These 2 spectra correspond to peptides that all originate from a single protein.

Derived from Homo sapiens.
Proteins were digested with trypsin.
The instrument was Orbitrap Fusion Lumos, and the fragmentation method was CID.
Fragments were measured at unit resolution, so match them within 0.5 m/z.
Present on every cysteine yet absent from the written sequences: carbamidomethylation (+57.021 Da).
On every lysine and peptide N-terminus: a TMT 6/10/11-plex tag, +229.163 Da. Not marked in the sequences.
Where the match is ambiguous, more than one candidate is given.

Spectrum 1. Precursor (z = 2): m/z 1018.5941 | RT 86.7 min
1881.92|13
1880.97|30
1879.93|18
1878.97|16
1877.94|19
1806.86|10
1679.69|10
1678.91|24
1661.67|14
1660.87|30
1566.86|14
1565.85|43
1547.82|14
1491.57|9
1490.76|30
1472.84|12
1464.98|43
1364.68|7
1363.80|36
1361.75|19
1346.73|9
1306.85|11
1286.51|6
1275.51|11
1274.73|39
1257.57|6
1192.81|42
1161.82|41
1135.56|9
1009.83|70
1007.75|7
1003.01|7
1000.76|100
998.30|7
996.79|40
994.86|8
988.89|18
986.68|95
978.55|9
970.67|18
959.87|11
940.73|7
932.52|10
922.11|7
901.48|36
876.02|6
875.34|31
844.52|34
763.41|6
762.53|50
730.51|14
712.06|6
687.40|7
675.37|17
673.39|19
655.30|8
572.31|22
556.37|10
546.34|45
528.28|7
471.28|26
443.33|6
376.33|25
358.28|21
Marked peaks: 376.33: y1+ +K | 546.34: y3+ +GL | 675.37: y4+ +E | 762.53: y5+ +S | 875.34: y6+ +L | 1135.56: y8+ +LF | 1192.81: y9+ +G | 1306.85: y10+ +N | 1363.80: y11+ +G | 1464.98: y12+ +T | 1565.85: y13+ +T | 1678.91: y14+ +L | 471.28: b2+ +QL | 572.31: b3+ +T | 673.39: b4+ +T | 730.51: b5+ +G | 844.52: b6+ +N | 901.48: b7+ +G | 1161.82: b9+ +LF | 1274.73: b10+ +L | 1361.75: b11+ +S | 1490.76: b12+ +E | 1547.82: b13+ +G | 1660.87: b14+ +L | 528.28: y3-H2O+ | 1346.73: y11-NH3+ | 655.30: b4-H2O+ | 1257.57: b10-NH3+ | 1472.84: b12-H2O+ | 443.33: a2+ | 358.28: b1+ or y1-H2O+ | 1009.83: precursor-H2O++ | 763.41: y5+ isotope | 1364.68: y11+ isotope | 1491.57: b12+ isotope | 1566.86: y13+ isotope
Putative IDs:
  QLTTGNGLFLSEGLK | 0.98

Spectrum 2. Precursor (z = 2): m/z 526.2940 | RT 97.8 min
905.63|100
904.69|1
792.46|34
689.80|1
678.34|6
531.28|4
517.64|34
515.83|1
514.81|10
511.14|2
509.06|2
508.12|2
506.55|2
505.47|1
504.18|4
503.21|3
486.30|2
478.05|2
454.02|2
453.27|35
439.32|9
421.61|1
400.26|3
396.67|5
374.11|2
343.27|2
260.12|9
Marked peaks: 260.12: y2+ +IQ | 374.11: y3+ +N | 343.27: b1+ +L | 400.26: b2+ +G | 531.28: b3+ +M | 678.34: b4+ +F | 792.46: b5+ +N | 905.63: b6+ +I | 504.18: y4-NH3+ | 517.64: precursor-H2O++
Putative IDs:
  LGMFNIQ | 0.99

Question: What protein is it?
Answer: Alpha-1-antitrypsin (SERPINA1, P01009).

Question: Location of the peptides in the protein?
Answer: QLTTGNGLFLSEGLK (135-149), LGMFNIQ (248-254).

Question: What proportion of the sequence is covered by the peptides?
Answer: 22 of 418 residues (5%).